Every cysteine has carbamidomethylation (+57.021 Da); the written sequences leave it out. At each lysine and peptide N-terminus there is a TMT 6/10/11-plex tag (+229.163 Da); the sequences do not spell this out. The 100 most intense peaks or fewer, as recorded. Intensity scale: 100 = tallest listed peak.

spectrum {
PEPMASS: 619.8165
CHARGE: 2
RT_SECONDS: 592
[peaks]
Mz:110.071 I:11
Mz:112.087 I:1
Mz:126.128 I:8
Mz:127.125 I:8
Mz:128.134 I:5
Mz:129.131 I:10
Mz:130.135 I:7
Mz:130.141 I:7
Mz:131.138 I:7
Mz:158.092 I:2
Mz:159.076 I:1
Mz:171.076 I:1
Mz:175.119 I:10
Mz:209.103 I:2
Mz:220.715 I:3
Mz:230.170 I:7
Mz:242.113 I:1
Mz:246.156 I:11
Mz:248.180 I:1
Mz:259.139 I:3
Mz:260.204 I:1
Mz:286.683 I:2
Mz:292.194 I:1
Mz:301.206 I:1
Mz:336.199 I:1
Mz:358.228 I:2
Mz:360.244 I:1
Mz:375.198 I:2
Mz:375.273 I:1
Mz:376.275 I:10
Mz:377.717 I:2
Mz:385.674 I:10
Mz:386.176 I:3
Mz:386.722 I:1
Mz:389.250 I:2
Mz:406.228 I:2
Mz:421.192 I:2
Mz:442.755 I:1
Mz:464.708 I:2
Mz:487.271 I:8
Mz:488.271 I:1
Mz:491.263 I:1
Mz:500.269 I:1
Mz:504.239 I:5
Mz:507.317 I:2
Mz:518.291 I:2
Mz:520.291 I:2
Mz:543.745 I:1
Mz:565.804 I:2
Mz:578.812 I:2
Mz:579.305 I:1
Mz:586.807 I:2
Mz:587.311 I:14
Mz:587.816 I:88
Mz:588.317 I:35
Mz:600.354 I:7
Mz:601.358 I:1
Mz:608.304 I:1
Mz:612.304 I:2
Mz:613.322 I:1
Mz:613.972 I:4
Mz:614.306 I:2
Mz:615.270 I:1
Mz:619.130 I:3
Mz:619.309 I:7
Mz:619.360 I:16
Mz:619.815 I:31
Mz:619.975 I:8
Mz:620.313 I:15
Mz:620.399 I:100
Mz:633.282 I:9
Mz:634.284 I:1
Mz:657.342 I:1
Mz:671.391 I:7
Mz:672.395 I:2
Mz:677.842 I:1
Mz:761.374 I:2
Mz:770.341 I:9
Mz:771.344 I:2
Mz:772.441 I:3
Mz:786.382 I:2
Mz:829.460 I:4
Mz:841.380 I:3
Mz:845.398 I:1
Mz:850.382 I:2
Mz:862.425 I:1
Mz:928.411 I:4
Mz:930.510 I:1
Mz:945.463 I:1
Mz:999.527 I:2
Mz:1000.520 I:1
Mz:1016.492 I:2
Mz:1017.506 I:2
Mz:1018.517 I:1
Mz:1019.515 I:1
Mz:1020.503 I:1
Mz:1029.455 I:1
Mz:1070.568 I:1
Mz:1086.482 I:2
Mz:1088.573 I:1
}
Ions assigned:
175.119 y1
389.250 y3
518.291 y4
761.374 y6
862.425 y7
850.382 b5
158.092 y1-NH3
259.139 y2-NH3
845.398 y7-NH3
657.342 b4-CH4SO
786.382 b5-CH4SO
587.816 precursor-CH4SO++
619.815 precursor++
112.087 immonium R-NH3
230.170 intact tag
126.128 reporter
127.125 reporter
128.134 reporter
129.131 reporter
130.135 reporter
130.141 reporter
131.138 reporter
588.317 precursor-CH4SO++ iso1
620.313 precursor++ iso1
First choice: M[+15.9949]TNEEITR
Confidence: 0.90
Competing matches: none close
Theoretical neutral mass: 1237.6175 Da
Intensity explained: 43%
Bond coverage: 5 of 7
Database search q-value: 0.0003
Apparently also in the isolation window: QEIATGTSAHEEEAR, charge 3, m/z 619.98; its peaks: y2 246.156, y3 375.198, b2 487.271, y4 504.239, b3 600.354, y5 633.282, b4 671.391, y6 770.341, b5 772.441, b6 829.460, y7 841.380, y8 928.411, b7 930.510, y9 1029.455, y10 1086.482, b9 1088.573

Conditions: Sample species: Oceanidesulfovibrio marinus. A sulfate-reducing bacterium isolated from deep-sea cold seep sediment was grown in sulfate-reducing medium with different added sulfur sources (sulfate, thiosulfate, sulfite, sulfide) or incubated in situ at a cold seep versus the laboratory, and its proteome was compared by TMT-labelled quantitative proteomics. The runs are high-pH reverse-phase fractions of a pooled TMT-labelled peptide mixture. The digest was prepared with trypsin. The mass spectrometer used was Q Exactive Plus, with HCD as the fragmentation method.